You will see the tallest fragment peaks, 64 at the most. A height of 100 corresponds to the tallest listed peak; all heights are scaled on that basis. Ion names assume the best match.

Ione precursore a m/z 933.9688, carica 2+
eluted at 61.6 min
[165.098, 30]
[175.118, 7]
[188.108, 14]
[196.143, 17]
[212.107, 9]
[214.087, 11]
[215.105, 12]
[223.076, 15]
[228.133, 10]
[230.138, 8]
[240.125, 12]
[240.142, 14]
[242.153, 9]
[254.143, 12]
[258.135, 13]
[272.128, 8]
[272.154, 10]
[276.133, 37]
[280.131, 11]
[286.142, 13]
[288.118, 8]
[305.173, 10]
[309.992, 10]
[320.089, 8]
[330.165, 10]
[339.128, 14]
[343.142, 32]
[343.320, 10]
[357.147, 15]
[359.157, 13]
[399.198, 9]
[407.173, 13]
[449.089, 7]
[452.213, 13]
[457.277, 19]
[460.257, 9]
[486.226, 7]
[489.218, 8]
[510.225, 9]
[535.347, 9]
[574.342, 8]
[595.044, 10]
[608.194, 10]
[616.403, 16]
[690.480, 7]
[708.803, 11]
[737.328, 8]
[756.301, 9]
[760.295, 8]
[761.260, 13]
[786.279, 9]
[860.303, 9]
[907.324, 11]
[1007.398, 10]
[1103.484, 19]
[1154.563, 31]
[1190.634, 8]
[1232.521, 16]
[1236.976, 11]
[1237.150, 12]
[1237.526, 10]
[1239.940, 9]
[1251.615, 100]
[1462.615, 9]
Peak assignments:
m/z 175.12: y1 +R
m/z 1154.56: y9
m/z 1251.62: y10 +P
Putative IDs:
#1 ASLSEKPPAIDWAYYR, 60%
Measured neutral mass: 1865.923 Da

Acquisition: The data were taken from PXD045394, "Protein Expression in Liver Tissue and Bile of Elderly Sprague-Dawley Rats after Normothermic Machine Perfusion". The sample under study is from Rattus norvegicus. The sample: strain: Sprague-Dawley; material: liver tissue. The protein sample was treated with trypsin for digestion. Data were collected on impact II.